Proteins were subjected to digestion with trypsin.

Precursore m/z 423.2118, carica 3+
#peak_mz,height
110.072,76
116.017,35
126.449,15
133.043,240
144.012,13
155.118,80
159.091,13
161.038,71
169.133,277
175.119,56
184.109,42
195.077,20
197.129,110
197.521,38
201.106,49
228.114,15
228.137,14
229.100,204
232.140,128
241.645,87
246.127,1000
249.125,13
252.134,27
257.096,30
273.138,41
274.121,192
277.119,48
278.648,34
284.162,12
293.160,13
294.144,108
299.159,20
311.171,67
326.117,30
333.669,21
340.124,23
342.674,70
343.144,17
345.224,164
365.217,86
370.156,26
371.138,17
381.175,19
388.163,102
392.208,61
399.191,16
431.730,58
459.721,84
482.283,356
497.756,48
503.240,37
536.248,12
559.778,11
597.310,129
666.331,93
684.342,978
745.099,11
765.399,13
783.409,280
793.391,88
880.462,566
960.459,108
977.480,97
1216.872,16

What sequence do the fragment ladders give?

The neutral mass is 1266.614 Da for the 3+ precursor at m/z 423.2118.

The y series goes from the C-terminus, and its starting value is water plus a proton (19.018):
y1 175.119: +156.101 = R
y2 232.140: +57.021 = G
y3 345.224: +113.084 = L/I
y4 482.283: +137.059 = H
y5 597.310: +115.027 = D
y6 684.342: +87.032 = S
y7 783.409: +99.067 = V
y8 880.462: +97.053 = P
From the last y ion up to MH+: 387.16 = an open gap

b-ion ladder, read starting at the N-terminus, from a single proton (1.007):
b2 274.121: +273.114 = a gap that could be C(+57.02) + L/I, or S + W
b3 388.163: +114.042 = N

Reading, N- to C-terminus: (273.114 Da)NPVSDHLGR (unresolved stretches are given as masses). Any L could be I.

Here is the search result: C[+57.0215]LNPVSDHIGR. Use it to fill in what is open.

C[+57.0215]L weighs 273.115, for the gap of 273.114.
Whole peptide: calculated 1266.614 Da, measured 1266.614.

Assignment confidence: 0.99
Peak identities:
110.072 imm. H
133.043 a1
169.133 PV-CO internal
175.119 y1
197.129 PV internal
232.140 y2
241.645 y4(2+)
246.127 a2
274.121 b2
284.162 PVS internal
299.159 y5(2+)
311.171 NPV internal
333.669 y6-H2O(2+)
340.124 SDH internal
342.674 y6(2+)
345.224 y3
370.156 b3-H2O
371.138 b3-NH3
388.163 b3
392.208 y7(2+)
431.730 y8-H2O(2+)
482.283 y4
497.756 y9(2+)
536.248 PVSDH internal
597.310 y5
666.331 y6-H2O
684.342 y6
765.399 y7-H2O
783.409 y7
880.462 y8
977.480 y9-NH3